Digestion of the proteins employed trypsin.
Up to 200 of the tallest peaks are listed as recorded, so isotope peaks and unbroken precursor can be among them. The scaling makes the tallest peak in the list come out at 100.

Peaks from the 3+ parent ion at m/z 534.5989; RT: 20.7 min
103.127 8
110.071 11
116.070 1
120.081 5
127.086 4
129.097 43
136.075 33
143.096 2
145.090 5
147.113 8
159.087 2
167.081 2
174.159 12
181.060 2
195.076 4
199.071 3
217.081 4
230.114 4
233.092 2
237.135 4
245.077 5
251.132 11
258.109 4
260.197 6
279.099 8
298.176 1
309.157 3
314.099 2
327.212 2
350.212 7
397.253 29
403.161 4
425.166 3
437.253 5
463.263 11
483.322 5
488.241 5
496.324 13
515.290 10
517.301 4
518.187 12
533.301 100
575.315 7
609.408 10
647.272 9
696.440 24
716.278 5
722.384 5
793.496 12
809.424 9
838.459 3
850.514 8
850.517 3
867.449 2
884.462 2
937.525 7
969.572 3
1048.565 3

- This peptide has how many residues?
  14 residues long.

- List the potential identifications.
  QEYDESGPSIVHLK
Conf.: high

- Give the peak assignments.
  110.071: H immonium, 136.075: Y immonium, 147.113: y1, 199.071: int ES-H2O, 217.081: int ES, 230.114: a2, 237.135: int VH, 245.077: int DE, 258.109: b2, 260.197: y2, 279.099: int YD, 298.176: int PSI, 397.253: y3, 403.161: b3-H2O, 437.253: int SIVH, 496.324: y4, 518.187: b4-H2O, 609.408: y5, 696.440: y6, 793.496: y7, 850.514: y8

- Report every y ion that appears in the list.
  y1, y2, y3, y4, y5, y6, y7 and y8.

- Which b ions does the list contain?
  b2.